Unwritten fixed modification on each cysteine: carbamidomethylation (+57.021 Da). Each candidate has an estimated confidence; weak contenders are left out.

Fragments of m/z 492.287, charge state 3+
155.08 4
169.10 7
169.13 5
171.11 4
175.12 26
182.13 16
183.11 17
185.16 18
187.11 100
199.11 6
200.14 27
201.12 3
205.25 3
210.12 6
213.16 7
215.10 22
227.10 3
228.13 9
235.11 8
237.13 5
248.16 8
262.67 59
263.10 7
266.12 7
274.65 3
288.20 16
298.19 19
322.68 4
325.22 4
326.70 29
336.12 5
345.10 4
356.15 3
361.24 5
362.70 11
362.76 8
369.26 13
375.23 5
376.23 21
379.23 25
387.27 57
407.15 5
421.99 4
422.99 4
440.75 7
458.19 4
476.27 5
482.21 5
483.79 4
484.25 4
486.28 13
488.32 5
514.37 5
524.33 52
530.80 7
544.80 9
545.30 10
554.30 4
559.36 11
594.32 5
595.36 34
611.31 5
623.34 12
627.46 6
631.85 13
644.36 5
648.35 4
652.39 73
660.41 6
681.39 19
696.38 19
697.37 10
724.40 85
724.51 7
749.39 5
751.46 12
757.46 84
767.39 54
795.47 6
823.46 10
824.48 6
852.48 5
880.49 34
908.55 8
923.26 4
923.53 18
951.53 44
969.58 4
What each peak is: y1 175.12 | a2 185.16 | internal PE-CO 199.11 | b2 213.16 | internal PE 227.10 | internal HV 237.13 | y4++ 262.67 | internal GAH 266.12 | y2 288.20 | y6++ 326.70 | internal PEE 356.15 | b6++ 362.70 | b3 369.26 | y7++ 376.23 | y3 387.27 | b8++ 440.75 | b9++ 476.27 | p-H2O+++ 486.28 | y4 524.33 | b10++ 544.80 | b10++ isotope 545.30 | b5 595.36 | y11-NH3++ 623.34 | y11++ 631.85 | y6 652.39 | y12++ 681.39 | b6 724.40 | y7 751.46 | a7 795.47 | b7 823.46 | b8 880.49 | a9 923.53 | b9 951.53
Match: LVRPEEVGAHVLR [0.99]
Formula: C65H111N21O18
Theoretical neutral mass: 1473.8416 Da
Intensity explained: 54%
Bond coverage: 11 of 12
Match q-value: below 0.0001
Protein: Chaperone protein DnaK (dnaK, O67118)
Position in protein: 113-125
Protein's organism: Aquifex aeolicus
Observed mass: 1473.839 Da
Residues whose order the peaks leave open: P4-E5
Another precursor seems to contribute: QVPTAILSR, charge 2, m/z 492.80; its peaks: b2 228.13 | y3 375.23 | y5 559.36 | y6 660.41 | y7 757.46

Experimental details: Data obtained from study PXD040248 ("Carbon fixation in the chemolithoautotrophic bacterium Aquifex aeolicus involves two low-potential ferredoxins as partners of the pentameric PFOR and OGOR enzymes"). Sample species: Aquifex aeolicus. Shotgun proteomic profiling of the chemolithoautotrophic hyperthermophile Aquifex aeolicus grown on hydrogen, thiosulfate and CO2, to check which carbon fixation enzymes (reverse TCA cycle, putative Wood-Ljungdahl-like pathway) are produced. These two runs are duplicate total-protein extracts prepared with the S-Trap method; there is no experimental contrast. Sample details: strain: VF5; material: cells; medium: SME mineral medium with H2/CO2 and thiosulfate; time: late exponential phase; extract: soluble fraction. enzyme=trypsin. Fragmentation was carried out by HCD, with Q Exactive as the instrument.